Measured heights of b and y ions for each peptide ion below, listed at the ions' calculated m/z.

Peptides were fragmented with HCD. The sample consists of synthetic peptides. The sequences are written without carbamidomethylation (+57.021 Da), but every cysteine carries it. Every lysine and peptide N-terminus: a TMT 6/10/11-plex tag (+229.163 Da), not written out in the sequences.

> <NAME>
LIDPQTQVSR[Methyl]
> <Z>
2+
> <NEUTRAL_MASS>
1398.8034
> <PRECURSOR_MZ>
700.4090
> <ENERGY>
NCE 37
m/z 189.135 (I=100)[y1] m/z 276.167 (I=10)[y2] m/z 343.254 (I=220)[b1] m/z 375.235 (I=10)[y3] m/z 456.338 (I=100)[b2] m/z 503.294 (I=10)[y4]
m/z 571.365 (I=680)[b3] m/z 604.341 (I=20)[y5] m/z 668.418 (I=10)[b4] m/z 732.400 (I=10)[y6] m/z 796.477 (I=60)[b5] m/z 829.453 (I=1000)[y7]
m/z 897.524 (I=30)[b6] m/z 944.480 (I=90)[y8] m/z 1025.583 (I=40)[b7] m/z 1057.564 (I=100)[y9] m/z 1124.651 (I=20)[b8] m/z 1211.683 (I=20)[b9]

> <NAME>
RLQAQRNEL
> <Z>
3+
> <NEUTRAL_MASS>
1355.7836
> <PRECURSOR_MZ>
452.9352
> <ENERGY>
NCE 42
m/z 132.102 (I=745)[y1] m/z 193.639 (I=645)[b1^2+] m/z 314.211 (I=400)[b3^2+] m/z 349.729 (I=300)[b4^2+] m/z 386.271 (I=156)[b1] m/z 413.758 (I=1000)[b5^2+]
m/z 491.809 (I=278)[b6^2+] m/z 499.355 (I=745)[b2] m/z 531.289 (I=233)[y4] m/z 548.831 (I=233)[b7^2+] m/z 659.347 (I=289)[y5] m/z 730.384 (I=478)[y6]
m/z 826.510 (I=178)[b5] m/z 858.443 (I=189)[y7]

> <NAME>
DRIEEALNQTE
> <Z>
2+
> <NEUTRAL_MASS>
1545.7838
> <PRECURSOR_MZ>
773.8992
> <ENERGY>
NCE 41
m/z 148.060 (I=900)[y1] m/z 249.108 (I=570)[y2] m/z 345.197 (I=550)[b1] m/z 377.167 (I=40)[y3] m/z 436.737 (I=1000)[b5^2+] m/z 472.256 (I=760)[b6^2+]
m/z 501.298 (I=300)[b2] m/z 528.798 (I=390)[b7^2+] m/z 585.819 (I=530)[b8^2+] m/z 614.382 (I=60)[b3] m/z 649.849 (I=60)[b9^2+] m/z 743.425 (I=200)[b4]
m/z 872.468 (I=530)[b5] m/z 943.505 (I=340)[b6] m/z 1056.589 (I=130)[b7] m/z 1170.632 (I=160)[b8]

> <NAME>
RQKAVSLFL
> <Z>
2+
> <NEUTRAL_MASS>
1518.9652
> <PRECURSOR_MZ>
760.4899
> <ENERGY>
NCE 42
m/z 132.102 (I=60)[y1] m/z 279.170 (I=260)[y2] m/z 386.271 (I=290)[b1] m/z 471.816 (I=390)[b4^2+] m/z 514.330 (I=140)[b2] m/z 521.350 (I=420)[b5^2+]
m/z 564.866 (I=1000)[b6^2+] m/z 621.408 (I=400)[b7^2+] m/z 694.943 (I=150)[b8^2+] m/z 871.588 (I=30)[b3] m/z 942.625 (I=60)[b4] m/z 1006.650 (I=20)[y7]
m/z 1041.693 (I=50)[b5] m/z 1128.725 (I=70)[b6] m/z 1134.708 (I=20)[y8] m/z 1241.809 (I=40)[b7]

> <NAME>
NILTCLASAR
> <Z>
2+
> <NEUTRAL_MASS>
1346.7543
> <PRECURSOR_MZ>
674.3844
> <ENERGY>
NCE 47
m/z 175.119 (I=740)[y1] m/z 246.156 (I=120)[y2] m/z 333.188 (I=90)[y3] m/z 344.213 (I=1000)[b1] m/z 404.225 (I=100)[y4] m/z 457.297 (I=560)[b2]
m/z 517.309 (I=70)[y5] m/z 570.381 (I=280)[b3] m/z 671.429 (I=170)[b4] m/z 677.340 (I=50)[y6] m/z 778.388 (I=70)[y7] m/z 831.460 (I=120)[b5]
m/z 891.472 (I=70)[y8] m/z 944.544 (I=30)[b6] m/z 1004.556 (I=40)[y9] m/z 1015.581 (I=20)[b7] m/z 1102.613 (I=10)[b8]

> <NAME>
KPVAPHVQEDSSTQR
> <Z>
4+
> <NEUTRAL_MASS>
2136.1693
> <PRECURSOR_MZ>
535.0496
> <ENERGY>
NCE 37
m/z 175.119 (I=90)[y1] m/z 294.218 (I=90)[b1^2+] m/z 303.178 (I=10)[y2] m/z 363.571 (I=200)[b6^3+] m/z 392.278 (I=120)[b3^2+] m/z 396.594 (I=30)[b7^3+]
m/z 404.225 (I=30)[y3] m/z 427.797 (I=1000)[b4^2+] m/z 439.280 (I=60)[b8^3+] m/z 476.323 (I=260)[b5^2+] m/z 482.294 (I=30)[b9^3+] m/z 491.257 (I=50)[y4]
m/z 520.636 (I=50)[b10^3+] m/z 544.853 (I=460)[b6^2+] m/z 549.647 (I=10)[b11^3+] m/z 578.289 (I=200)[y5] m/z 587.428 (I=30)[b1] m/z 593.776 (I=20)[y10^2+]
m/z 594.387 (I=40)[b7^2+] m/z 642.302 (I=30)[y11^2+] m/z 693.316 (I=140)[y6] m/z 775.882 (I=20)[y14^2+] m/z 822.359 (I=230)[y7] m/z 854.586 (I=50)[b4]
m/z 950.417 (I=240)[y8] m/z 1049.486 (I=70)[y9] m/z 1186.545 (I=10)[y10]

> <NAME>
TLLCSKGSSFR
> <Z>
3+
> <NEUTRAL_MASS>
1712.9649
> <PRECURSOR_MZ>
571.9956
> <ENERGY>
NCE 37
m/z 175.119 (I=1000)[y1] m/z 322.187 (I=80)[y2] m/z 331.218 (I=360)[b1] m/z 409.219 (I=70)[y3] m/z 444.302 (I=510)[b2] m/z 455.769 (I=60)[y6^2+]
m/z 496.251 (I=70)[y4] m/z 499.285 (I=150)[y7^2+] m/z 553.273 (I=180)[y5] m/z 579.300 (I=250)[y8^2+] m/z 581.357 (I=320)[b6^2+] m/z 609.868 (I=310)[b7^2+]
m/z 635.842 (I=360)[y9^2+] m/z 653.384 (I=410)[b8^2+] m/z 692.384 (I=560)[y10^2+] m/z 696.900 (I=740)[b9^2+] m/z 717.417 (I=130)[b4] m/z 770.434 (I=780)[b10^2+]
m/z 804.449 (I=50)[b5] m/z 997.563 (I=80)[y7] m/z 1157.594 (I=130)[y8] m/z 1270.677 (I=50)[y9]